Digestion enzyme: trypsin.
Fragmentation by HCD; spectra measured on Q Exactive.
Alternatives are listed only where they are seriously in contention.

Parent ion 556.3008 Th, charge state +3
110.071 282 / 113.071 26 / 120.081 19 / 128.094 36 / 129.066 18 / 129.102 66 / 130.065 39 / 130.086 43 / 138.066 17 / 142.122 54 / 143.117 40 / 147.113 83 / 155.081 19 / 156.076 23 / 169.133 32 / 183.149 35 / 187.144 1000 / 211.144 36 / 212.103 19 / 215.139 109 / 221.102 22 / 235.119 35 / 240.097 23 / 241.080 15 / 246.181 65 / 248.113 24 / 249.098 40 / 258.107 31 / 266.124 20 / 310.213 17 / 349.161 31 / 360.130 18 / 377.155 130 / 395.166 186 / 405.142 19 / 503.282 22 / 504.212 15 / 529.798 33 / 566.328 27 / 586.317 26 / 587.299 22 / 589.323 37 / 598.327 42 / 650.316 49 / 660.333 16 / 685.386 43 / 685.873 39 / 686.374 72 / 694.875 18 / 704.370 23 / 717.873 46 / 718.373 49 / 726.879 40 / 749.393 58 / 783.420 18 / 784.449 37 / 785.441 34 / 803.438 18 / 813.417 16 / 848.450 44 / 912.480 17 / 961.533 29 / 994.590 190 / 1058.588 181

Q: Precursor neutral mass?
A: Mass (neutral) 1665.881 Da, computed as (m/z − 1.00728) × 3.

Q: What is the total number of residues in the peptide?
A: The peptide has 14 residues.

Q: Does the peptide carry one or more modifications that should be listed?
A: Yes. To report: oxidation on M10.

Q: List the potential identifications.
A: TIEQHPLVVM(ox)QEVK (0.99)

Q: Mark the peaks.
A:
110.071 → imm. H
129.102 → y_1-H2O
130.086 → y_1-NH3
147.113 → y_1
183.149 → int. PL-CO
187.144 → a_2
211.144 → int. PL
215.139 → b_2
235.119 → int. HP
240.097 → int. EQ-H2O
246.181 → y_2
258.107 → int. EQ
266.124 → int. QH
310.213 → int. PLV
377.155 → int. EQH-H2O
395.166 → int. EQH
405.142 → int. M(ox)QE
503.282 → y_4
504.212 → int. VM(ox)QE
529.798 → y_9++
566.328 → y_10-CH4SO++
586.317 → y_5-CH4SO
589.323 → y_10-H2O++
598.327 → y_10++
650.316 → y_5
685.386 → y_6-CH4SO
694.875 → y_12-CH4SO++
717.873 → y_12-H2O++
718.373 → y_12-H2O++ M+1
726.879 → y_12++
783.420 → y_13++
848.450 → y_7
961.533 → y_8
994.590 → y_9-CH4SO
1058.588 → y_9